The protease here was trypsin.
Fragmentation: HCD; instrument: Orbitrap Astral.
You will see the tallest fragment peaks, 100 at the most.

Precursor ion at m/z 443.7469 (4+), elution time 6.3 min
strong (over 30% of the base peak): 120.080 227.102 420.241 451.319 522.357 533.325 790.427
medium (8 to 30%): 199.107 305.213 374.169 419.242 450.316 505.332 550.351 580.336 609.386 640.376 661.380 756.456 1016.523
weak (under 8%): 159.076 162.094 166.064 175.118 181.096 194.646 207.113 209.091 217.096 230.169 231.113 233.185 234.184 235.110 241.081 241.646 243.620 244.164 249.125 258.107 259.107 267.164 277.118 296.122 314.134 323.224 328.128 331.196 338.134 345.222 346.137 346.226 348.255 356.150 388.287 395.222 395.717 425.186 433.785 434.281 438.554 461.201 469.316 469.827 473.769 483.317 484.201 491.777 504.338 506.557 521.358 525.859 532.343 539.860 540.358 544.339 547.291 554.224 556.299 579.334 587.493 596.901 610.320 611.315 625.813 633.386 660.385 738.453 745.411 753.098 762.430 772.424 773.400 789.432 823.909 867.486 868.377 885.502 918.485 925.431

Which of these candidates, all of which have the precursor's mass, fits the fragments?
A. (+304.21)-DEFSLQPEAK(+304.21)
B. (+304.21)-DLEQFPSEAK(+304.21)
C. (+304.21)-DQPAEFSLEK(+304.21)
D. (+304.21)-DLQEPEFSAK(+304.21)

Select D ((+304.21)-DLQEPEFSAK(+304.21)).

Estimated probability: 99%
What each peak is:
  120.080 Imm-F
  159.076 internal-SA
  199.107 internal-EP-CO
  207.113 internal-FS-CO
  209.091 internal-EP-H2O
  217.096 internal-FS-H2O
  227.102 internal-EP
  235.110 internal-FS
  249.125 internal-EF-CO
  258.107 internal-QE
  259.107 internal-EF-H2O
  277.118 internal-EF
  305.213 intact tag
  374.169 internal-PEF
  420.241 b1
  451.319 y1
  461.201 internal-PEFS
  484.201 internal-QEPE
  491.777 y6 2+
  505.332 a2
  522.357 y2
  533.325 b2
  547.291 y7-H2O 2+
  556.299 y7 2+
  609.386 y3
  633.386 a3
  661.380 b3
  738.453 y4-H2O
  756.456 y4
  762.430 a4
  772.424 b4-H2O
  773.400 b4-NH3
  790.427 b4
  867.486 y5-H2O
  885.502 y5
  1016.523 b6